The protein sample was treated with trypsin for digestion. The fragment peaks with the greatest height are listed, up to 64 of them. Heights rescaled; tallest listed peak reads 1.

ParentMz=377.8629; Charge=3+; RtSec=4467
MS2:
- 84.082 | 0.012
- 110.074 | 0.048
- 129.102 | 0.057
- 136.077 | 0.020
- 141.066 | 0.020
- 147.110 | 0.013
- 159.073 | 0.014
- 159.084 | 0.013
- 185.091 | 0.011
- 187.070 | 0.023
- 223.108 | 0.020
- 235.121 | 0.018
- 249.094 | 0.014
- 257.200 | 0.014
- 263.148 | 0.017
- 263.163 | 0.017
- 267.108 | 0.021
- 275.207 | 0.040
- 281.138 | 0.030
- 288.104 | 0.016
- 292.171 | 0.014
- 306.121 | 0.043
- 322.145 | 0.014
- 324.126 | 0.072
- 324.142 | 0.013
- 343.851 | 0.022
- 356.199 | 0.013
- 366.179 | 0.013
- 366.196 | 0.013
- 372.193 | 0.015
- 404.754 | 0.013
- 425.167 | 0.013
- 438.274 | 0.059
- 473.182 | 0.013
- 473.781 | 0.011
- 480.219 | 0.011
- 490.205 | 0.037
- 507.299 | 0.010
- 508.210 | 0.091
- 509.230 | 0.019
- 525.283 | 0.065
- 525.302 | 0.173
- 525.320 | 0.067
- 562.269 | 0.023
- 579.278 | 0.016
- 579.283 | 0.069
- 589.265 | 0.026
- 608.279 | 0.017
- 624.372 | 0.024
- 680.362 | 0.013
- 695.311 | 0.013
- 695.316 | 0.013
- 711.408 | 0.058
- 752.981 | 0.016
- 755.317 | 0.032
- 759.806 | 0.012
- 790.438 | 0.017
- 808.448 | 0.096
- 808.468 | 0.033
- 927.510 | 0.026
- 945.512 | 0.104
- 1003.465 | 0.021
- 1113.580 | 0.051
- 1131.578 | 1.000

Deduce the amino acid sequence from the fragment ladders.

The precursor is at m/z 377.8629, its charge is 3+, and its neutral mass is 1130.567 Da.

y series, read from the C-terminus, beginning at water plus a proton (19.018):
y1 147.110: +128.092 = K
y2 275.207: +128.097 = K
y3 438.274: +163.067 = Y
y4 525.302: +87.028 = S
y5 624.372: +99.070 = V
y6 711.408: +87.036 = S
y7 808.448: +97.040 = P
y8 945.512: +137.064 = H
Whole peptide (MH+) minus the last y ion: 186.06 = a gap, perhaps W, or A + D, or E + G

b ions in order from the N-terminus, measured from a proton (1.007):
b 187.070: +186.063 = a gap, perhaps W, or A + D, or E + G
b 324.126: +137.056 = H
b 508.210: +184.084 = a gap, perhaps P + S

These steps get as far as <gap 186.063>HPSVSYKK, leaving the gaps open.

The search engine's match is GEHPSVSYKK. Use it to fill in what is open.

GE weighs 186.064, for the gap of 186.063.
The whole peptide comes to 1130.572 Da, against 1130.567 measured.

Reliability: confident
Peak assignments: 147.110 is y1; 275.207 is y2; 438.274 is y3; 525.302 is y4; 624.372 is y5; 711.408 is y6; 356.199 is y6++; 808.448 is y7; 945.512 is y8; 187.070 is b2; 324.126 is b3; 508.210 is b5; 129.102 is y1-H2O; 507.299 is y4-H2O; 790.438 is y7-H2O; 927.510 is y8-H2O; 306.121 is b3-H2O; 490.205 is b5-H2O; 589.265 is b6-H2O; 480.219 is a5; 372.193 is p-NH3+++; 1131.578 is p; 84.082 is imm(K-NH3); 110.074 is imm(H); 136.077 is imm(Y)